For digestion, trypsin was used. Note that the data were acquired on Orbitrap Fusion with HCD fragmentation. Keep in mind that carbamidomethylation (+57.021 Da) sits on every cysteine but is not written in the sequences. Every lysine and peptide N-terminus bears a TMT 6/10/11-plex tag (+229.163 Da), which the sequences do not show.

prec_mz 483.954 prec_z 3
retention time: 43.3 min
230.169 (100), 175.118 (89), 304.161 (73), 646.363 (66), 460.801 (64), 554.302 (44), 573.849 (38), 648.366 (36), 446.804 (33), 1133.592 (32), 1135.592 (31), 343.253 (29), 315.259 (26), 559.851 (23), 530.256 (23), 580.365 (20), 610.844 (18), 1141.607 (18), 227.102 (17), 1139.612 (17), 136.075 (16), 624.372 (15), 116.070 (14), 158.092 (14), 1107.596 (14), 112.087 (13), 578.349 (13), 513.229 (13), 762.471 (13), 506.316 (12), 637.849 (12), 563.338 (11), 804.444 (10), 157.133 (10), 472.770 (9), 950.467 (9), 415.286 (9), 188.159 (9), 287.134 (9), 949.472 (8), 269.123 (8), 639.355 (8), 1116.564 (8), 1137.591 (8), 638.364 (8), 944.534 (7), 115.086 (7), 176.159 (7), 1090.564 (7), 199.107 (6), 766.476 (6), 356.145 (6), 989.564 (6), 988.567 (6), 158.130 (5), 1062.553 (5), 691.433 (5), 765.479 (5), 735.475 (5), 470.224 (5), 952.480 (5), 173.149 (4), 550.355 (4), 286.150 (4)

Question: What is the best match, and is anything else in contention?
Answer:
1. IYGKPEER	0.99

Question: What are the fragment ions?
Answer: Imm-R-NH3 (112.09) | Imm-Y (136.08) | y1-NH3 (158.09) | y1 (175.12) | int PE-CO (199.11) | int PE (227.10) | intact tag (230.17) | y2-H2O (286.15) | y2-NH3 (287.13) | y2 (304.16) | a1 (315.26) | b1 (343.25) | int PEE (356.15) | int GK (415.29) | b4(2+) (460.80) | y6(2+) (472.77) | b2 (506.32) | y4-NH3 (513.23) | y4 (530.26) | y7(2+) (554.30) | b3 (563.34) | b6(2+) (573.85) | int YGK (578.35) | b7(2+) (638.36) | y6 (944.53) | y7-NH3 (1090.56) | y7 (1107.60)

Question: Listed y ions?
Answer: y1, y2, y4, y6 and y7.